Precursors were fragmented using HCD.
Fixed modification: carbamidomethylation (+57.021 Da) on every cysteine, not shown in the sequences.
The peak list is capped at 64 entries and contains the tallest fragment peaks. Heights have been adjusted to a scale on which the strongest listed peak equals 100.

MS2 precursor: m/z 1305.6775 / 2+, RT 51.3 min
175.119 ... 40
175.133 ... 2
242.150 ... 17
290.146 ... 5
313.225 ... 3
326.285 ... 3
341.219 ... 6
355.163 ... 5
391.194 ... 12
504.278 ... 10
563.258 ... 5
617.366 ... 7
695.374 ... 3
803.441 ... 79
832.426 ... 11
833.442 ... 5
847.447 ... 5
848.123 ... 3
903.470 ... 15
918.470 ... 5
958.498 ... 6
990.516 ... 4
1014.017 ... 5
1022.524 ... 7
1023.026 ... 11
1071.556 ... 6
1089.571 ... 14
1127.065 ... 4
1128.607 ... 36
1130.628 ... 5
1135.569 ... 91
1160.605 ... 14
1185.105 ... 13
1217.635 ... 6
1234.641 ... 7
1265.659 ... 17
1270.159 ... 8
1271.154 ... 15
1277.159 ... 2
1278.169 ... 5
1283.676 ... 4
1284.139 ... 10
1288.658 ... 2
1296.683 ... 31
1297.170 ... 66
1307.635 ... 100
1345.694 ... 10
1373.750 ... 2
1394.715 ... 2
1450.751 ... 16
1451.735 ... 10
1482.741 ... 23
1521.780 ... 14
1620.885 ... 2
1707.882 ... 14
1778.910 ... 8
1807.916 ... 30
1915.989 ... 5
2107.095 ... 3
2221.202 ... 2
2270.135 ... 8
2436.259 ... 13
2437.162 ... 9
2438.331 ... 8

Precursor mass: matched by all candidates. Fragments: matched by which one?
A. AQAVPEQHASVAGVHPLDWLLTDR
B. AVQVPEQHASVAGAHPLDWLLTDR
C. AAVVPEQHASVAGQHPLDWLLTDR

C (AAVVPEQHASVAGQHPLDWLLTDR).

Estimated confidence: 0.99
Fragment assignments:
y1: 175.12
y2: 290.15
y3: 391.19
y4: 504.28
y5: 617.37
y6: 803.44
y7: 918.47
y9: 1128.61
y10: 1265.66
y12: 1450.75
y13: 1521.78
y15: 1707.88
y16: 1778.91
y17: 1915.99
y17^2: 958.50
y18^2: 1022.52
y20: 2270.14
y20^2: 1135.57
y21^2: 1185.11
y22^2: 1234.64
y23^2: 1270.16
b3: 242.15
b4: 341.22
b7: 695.37
b8: 832.43
b9: 903.47
b11: 1089.57
b12: 1160.61
b13: 1217.64
b14: 1345.69
b15: 1482.74
b18: 1807.92
b20: 2107.10
b23: 2436.26
y18-NH3^2: 1014.02
y20-NH3^2: 1127.07
b11-H2O: 1071.56
a4: 313.23
parent-H2O^2: 1296.68
parent-NH3^2: 1297.17
internal-PEQ: 355.16
internal-PEQHA: 563.26
y18^2 M+1: 1023.03